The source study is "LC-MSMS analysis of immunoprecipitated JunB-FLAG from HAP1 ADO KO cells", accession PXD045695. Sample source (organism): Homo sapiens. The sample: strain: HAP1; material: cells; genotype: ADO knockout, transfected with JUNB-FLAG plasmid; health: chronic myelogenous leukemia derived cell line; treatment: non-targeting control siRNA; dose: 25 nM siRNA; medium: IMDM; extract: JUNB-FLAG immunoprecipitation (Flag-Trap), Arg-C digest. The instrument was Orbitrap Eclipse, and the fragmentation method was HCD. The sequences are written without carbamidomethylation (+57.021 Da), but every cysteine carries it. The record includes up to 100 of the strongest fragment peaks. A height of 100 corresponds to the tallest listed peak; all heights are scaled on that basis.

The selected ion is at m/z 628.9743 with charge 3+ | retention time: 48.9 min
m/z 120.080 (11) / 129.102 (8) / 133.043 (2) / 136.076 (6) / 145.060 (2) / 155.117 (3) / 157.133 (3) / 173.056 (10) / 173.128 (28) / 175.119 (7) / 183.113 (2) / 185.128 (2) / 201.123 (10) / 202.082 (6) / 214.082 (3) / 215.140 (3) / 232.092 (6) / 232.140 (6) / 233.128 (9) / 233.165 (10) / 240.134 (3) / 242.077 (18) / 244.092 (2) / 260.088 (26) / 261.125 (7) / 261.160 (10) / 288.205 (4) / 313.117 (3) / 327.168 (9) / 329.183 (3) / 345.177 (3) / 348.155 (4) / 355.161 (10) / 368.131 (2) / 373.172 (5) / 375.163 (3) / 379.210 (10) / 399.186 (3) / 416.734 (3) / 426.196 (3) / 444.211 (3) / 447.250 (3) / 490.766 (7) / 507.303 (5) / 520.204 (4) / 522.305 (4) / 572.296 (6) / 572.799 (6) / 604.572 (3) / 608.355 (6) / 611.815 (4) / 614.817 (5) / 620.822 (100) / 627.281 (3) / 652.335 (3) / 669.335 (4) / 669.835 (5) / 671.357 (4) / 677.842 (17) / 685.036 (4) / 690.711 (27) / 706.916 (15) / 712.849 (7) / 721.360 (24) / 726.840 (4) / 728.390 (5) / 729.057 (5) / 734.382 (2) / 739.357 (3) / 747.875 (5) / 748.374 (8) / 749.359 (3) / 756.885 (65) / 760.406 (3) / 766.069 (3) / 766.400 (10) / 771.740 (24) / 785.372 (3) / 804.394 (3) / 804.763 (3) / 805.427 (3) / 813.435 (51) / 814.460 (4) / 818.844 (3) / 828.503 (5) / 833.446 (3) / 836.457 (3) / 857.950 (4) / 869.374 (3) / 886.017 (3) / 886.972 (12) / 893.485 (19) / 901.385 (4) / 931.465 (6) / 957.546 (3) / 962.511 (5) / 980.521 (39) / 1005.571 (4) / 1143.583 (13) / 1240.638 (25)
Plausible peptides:
  DGSLASNPYSGDLTKFGR 0.99
Mods: none
Theoretical neutral mass: 1883.9014 Da
Explained intensity: 65%
Protein: Ubiquitin-associated protein 2-like (UBAP2L, Q14157)
Protein's organism: Homo sapiens
Observed mass: 1883.901 Da
Residues the ladder does not order: D1-G2, D12-L13
Matched peaks: [(175.119, "y(1)"), (232.140, "y(2)"), (379.210, "y(3)"), (507.303, "y(4)"), (608.355, "y(5)"), (836.457, "y(7)"), (893.485, "y(8)"), (447.250, "y(8)++"), (980.521, "y(9)"), (490.766, "y(9)++"), (1143.583, "y(10)"), (572.296, "y(10)++"), (1240.638, "y(11)"), (620.822, "y(11)++"), (677.842, "y(12)++"), (721.360, "y(13)++"), (756.885, "y(14)++"), (173.056, "b(2)"), (260.088, "b(3)"), (373.172, "b(4)"), (444.211, "b(5)"), (962.511, "y(9)-H2O"), (611.815, "y(11)-H2O++"), (669.335, "y(12)-NH3++"), (712.849, "y(13)-NH3++"), (747.875, "y(14)-H2O++"), (748.374, "y(14)-NH3++"), (242.077, "b(3)-H2O"), (355.161, "b(4)-H2O"), (426.196, "b(5)-H2O"), (627.281, "b(7)-H2O"), (145.060, "a(2)"), (232.092, "a(3)"), (345.177, "a(4)"), (157.133, "LA-CO internal"), (173.128, "SL-CO internal"), (183.113, "SL-H2O internal"), (185.128, "LA internal"), (201.123, "SL internal"), (202.082, "SN internal"), (215.140, "LT internal"), (233.128, "PY-CO internal"), (261.125, "PY internal"), (329.183, "GSLA internal"), (348.155, "PYS internal"), (520.204, "PYSGD internal"), (120.080, "F immonium"), (136.076, "Y immonium"), (572.799, "y(10)++ iso1"), (669.835, "y(12)-NH3++ iso1")]